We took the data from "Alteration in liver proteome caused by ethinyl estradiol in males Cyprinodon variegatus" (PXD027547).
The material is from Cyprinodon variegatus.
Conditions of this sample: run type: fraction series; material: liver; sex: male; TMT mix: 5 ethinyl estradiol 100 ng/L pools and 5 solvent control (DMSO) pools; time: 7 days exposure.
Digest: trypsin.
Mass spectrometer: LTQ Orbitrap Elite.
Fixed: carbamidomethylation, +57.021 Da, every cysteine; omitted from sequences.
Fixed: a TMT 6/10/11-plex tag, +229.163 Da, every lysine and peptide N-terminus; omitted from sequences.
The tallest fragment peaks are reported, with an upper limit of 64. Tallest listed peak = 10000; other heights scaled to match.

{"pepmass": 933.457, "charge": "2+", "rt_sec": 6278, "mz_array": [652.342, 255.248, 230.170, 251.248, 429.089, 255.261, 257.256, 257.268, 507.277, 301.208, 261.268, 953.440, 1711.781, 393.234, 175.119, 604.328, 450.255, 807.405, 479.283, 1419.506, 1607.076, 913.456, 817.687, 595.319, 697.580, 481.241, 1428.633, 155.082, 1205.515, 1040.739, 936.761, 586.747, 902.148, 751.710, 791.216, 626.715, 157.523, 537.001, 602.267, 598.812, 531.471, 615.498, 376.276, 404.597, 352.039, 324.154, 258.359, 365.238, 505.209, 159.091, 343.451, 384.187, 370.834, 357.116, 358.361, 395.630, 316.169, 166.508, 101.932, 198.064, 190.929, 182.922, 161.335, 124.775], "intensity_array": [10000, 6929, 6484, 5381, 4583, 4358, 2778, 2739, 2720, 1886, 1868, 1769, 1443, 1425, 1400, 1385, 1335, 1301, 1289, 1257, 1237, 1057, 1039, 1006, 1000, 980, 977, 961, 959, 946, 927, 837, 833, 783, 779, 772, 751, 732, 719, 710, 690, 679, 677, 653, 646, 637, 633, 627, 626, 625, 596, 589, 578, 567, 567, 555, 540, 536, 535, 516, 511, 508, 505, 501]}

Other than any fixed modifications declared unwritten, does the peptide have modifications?
None to report.

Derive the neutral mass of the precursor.
By the relation M = (m/z − 1.00728) × 2, M is 1864.899 Da.

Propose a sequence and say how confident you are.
{"YGGPPPDWDGPPPER": 0.99}

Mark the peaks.
175.12 is y1, 595.32 is y5, 652.34 is y6, 384.19 is y7(2+), 953.44 is y8, 393.23 is b1, 450.26 is b2, 507.28 is b3, 604.33 is b4, 913.46 is b7, 481.24 is y4-NH3, 365.24 is a1, 479.28 is a3, 324.15 is int. PPE, 159.09 is Imm-W, 230.17 is intact tag

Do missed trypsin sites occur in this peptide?
None.

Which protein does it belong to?
APOBEC1 complementation factor (A0A3Q2CSH6), residues 41 to 55.

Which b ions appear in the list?
b1, b2, b3, b4 and b7.

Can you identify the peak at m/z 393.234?
You are looking at b1 at m/z 393.234, which corresponds to the first residue (Y), charge 1+.